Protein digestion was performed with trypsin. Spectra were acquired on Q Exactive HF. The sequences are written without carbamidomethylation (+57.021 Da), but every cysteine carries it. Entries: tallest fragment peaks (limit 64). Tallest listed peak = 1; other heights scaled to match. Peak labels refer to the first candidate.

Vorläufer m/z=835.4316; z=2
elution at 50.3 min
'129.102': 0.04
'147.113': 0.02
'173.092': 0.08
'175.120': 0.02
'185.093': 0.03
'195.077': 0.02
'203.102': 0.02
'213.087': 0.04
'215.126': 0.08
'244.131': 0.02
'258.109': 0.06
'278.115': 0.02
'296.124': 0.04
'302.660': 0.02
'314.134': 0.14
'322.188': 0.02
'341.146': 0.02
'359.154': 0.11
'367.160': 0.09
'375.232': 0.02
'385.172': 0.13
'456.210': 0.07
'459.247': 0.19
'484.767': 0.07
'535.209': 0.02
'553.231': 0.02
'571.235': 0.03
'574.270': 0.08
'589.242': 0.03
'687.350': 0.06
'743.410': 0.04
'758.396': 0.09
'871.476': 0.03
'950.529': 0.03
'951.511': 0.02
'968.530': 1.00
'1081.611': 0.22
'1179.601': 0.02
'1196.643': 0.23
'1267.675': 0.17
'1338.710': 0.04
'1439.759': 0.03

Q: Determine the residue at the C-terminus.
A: Arginine [R].

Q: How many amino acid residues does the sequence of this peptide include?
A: 15 residues.

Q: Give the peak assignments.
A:
m/z 175.120: y1
m/z 322.188: y2
m/z 459.247: y3
m/z 574.270: y4
m/z 687.350: y5
m/z 758.396: y6
m/z 871.476: y7
m/z 968.530: y8
m/z 484.767: y8++
m/z 1081.611: y9
m/z 1196.643: y10
m/z 1267.675: y11
m/z 1338.710: y12
m/z 1439.759: y13
m/z 589.242: b6
m/z 950.529: y8-H2O
m/z 951.511: y8-NH3
m/z 1179.601: y10-NH3
m/z 213.087: b2-H2O
m/z 314.134: b3-H2O
m/z 385.172: b4-H2O
m/z 456.210: b5-H2O
m/z 571.235: b6-H2O
m/z 203.102: a2
m/z 173.092: TA internal
m/z 258.109: AAD internal
m/z 359.154: TAAD internal

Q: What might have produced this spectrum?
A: ETTAADLPLAIDHFR
Confidence: 99%
Not ruled out: none found

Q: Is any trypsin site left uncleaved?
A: The peptide contains none.

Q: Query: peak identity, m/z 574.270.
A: At m/z 574.270: y4, corresponding to the last 4 residues (DHFR), charge 1+.

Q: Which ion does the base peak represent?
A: You are looking at y8 at m/z 968.530, which corresponds to the last 8 residues (PLAIDHFR), charge 1+.

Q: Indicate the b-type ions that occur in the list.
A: b6.